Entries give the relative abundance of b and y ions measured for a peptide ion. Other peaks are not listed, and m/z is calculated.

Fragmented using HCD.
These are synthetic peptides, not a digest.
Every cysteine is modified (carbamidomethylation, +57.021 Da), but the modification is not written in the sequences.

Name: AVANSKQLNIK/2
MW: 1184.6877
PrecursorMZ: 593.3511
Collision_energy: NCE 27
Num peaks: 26
147.11 18 y1
171.11 35 b2
242.15 11 b3
260.20 10 y2
356.19 4 b4
372.24 1 y6^2
374.24 8 y3
415.76 3 y7^2
443.22 4 b5
463.76 6 b9^2
472.78 22 y8^2
487.32 7 y4
508.30 100 y9^2
520.30 3 b10^2
557.83 18 y10^2
571.32 4 b6
615.38 13 y5
699.38 4 b7
743.48 9 y6
812.46 6 b8
830.51 14 y7
926.51 11 b9
944.55 13 y8
1015.59 28 y9
1039.59 7 b10
1114.66 1 y10

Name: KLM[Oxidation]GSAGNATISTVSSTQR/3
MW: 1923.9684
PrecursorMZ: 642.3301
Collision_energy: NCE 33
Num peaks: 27
175.12 10 y1
242.19 2 b2
303.18 4 y2
339.18 1 y6^2
388.19 10 b8^2
389.22 5 b3
404.23 6 y3
423.71 19 b9^2
474.23 17 b10^2
491.26 23 y4
530.78 2 b11^2
533.28 5 b5
574.29 3 b12^2
578.29 86 y5
604.31 8 b6
661.33 6 b7
661.34 6 y13^2
677.36 41 y6
761.38 3 b16^2
775.38 26 b8
778.41 32 y7
846.41 20 b9
865.44 100 y8
947.46 30 b10
978.52 21 y9
1060.55 5 b11
1079.57 5 y10

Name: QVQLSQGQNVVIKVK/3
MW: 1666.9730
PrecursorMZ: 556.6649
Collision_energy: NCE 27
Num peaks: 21
147.11 11 y1
228.13 17 b2
246.18 8 y2
293.72 2 y5^2
343.25 2 y6^2
356.19 5 b3
374.28 12 y3
469.28 2 b4
487.36 18 y4
492.81 25 y9^2
556.84 59 y10^2
586.43 53 y5
600.36 100 y11^2
656.90 61 y12^2
684.37 2 b6
685.50 14 y6
720.93 47 y13^2
770.46 6 y14^2
799.54 23 y7
927.60 2 y8
984.62 12 y9

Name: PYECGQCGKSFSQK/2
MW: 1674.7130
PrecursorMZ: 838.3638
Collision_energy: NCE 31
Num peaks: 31
147.11 18 y1
261.12 100 b2
275.17 20 y2
362.20 54 y3
390.17 88 b3
509.27 22 y4
550.20 31 b4
563.77 6 y10^2
596.30 66 y5
607.22 9 b5
643.78 46 y11^2
657.77 6 b11^2
701.28 5 b12^2
708.31 63 y12^2
724.40 11 y6
735.28 31 b6
765.31 17 b13^2
781.42 41 y7
789.84 86 y13^2
895.31 13 b7
941.45 59 y8
1069.51 13 y9
1080.42 32 b9
1126.53 71 y10
1167.46 15 b10
1286.56 92 y11
1314.52 20 b11
1401.56 15 b12
1415.60 59 y12
1529.61 5 b13
1578.67 16 y13

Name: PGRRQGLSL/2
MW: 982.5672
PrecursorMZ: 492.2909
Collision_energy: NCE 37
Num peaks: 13
132.10 93 y1
155.08 10 b2
219.13 100 y2
234.15 10 b4^2
298.17 17 b5^2
311.18 14 b3
326.69 28 b6^2
383.23 26 b7^2
415.25 14 y7^2
426.74 53 b8^2
443.76 23 y8^2
467.28 11 b4
673.40 24 y6

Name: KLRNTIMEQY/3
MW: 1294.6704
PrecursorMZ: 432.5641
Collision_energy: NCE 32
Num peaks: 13
104.05 28 Imm-M
182.08 100 y1
242.19 13 b2
307.19 10 b5^2
363.73 52 b6^2
429.25 50 b7^2
493.78 27 b8^2
512.33 5 b4
557.81 6 b9^2
613.38 16 b5
726.46 36 b6
857.50 19 b7
986.55 15 b8

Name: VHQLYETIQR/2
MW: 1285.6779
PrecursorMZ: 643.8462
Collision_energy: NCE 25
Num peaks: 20
175.12 4 y1
237.13 95 b2
303.18 3 y2
365.19 39 b3
405.21 1 y6^2
416.26 2 y3
478.28 17 b4
517.31 8 y4
525.78 2 y8^2
594.31 71 y9^2
641.34 6 b5
646.35 14 y5
770.38 4 b6
809.42 31 y6
871.43 1 b7
922.50 44 y7
984.51 1 b8
1050.56 100 y8
1112.57 1 b9
1187.62 1 y9

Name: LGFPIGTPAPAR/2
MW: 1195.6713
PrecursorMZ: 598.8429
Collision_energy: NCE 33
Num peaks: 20
171.11 8 b2
175.12 4 y1
246.16 1 y2
318.18 8 b3
343.21 6 y3
414.25 3 y4
415.23 8 b4
440.26 73 y9^2
511.30 78 y5
513.79 14 y10^2
528.32 2 b5
585.34 1 b6
612.35 14 y6
669.37 100 y7
686.39 1 b7
782.45 27 y8
783.44 7 b8
879.50 73 y9
1026.57 1 y10
1083.59 5 y11

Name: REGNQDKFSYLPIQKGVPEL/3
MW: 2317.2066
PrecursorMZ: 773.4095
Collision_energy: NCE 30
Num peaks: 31
132.10 5 y1
261.14 7 y2
286.15 7 b2
343.17 2 b3
358.20 100 y3
414.70 3 b7^2
457.22 8 b4
488.24 22 b8^2
490.79 16 y9^2
531.75 13 b9^2
585.27 15 b5
613.28 13 b10^2
642.38 12 y6
669.83 24 b11^2
700.30 46 b6
718.35 12 b12^2
770.44 8 y7
774.89 5 b13^2
828.40 20 b7
838.92 4 b14^2
883.52 3 y8
902.97 7 b15^2
931.48 24 b16^2
975.46 8 b8
980.58 56 y9
981.02 38 b17^2
1062.50 4 b9
1093.66 5 y10
1225.56 6 b10
1338.64 18 b11
1343.76 2 y12

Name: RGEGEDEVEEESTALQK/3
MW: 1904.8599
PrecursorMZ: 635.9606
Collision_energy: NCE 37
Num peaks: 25
147.11 10 y1
265.12 1 b5^2
275.17 15 y2
322.64 1 b6^2
343.17 6 b3
387.16 2 b7^2
388.26 16 y3
400.19 4 b4
436.69 1 b8^2
453.23 1 y8^2
459.29 13 y4
529.24 14 b5
560.34 10 y5
565.73 1 b10^2
644.26 64 b6
647.37 21 y6
773.31 100 b7
776.41 12 y7
872.37 25 b8
905.46 11 y8
1001.42 16 b9
1034.50 8 y9
1130.46 6 b10
1133.57 1 y10
1259.50 1 b11

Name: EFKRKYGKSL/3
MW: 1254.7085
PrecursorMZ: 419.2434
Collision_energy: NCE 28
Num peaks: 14
132.10 14 y1
219.13 10 y2
347.23 2 y3
348.21 1 y6^2
404.25 7 y4
426.26 8 y7^2
490.31 23 y8^2
519.30 21 b8^2
562.81 100 b9^2
567.31 4 y5
689.41 1 b5
695.41 2 y6
852.47 1 b6
909.49 2 b7

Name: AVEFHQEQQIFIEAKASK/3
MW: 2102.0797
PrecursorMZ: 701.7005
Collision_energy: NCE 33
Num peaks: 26
147.11 32 y1
171.11 66 b2
234.14 19 y2
300.16 15 b3
305.18 38 y3
373.72 11 y7^2
433.28 27 y4
447.26 12 y8^2
485.22 20 b8^2
503.80 6 y9^2
504.31 52 y5
549.25 31 b9^2
584.28 27 b5
605.80 11 b10^2
633.36 84 y6
712.34 41 b6
746.44 80 y7
828.94 5 y14^2
841.38 48 b7
893.51 100 y8
969.44 49 b8
1006.59 21 y9
1097.50 71 b9
1134.65 6 y10
1210.59 14 b10
1262.71 5 y11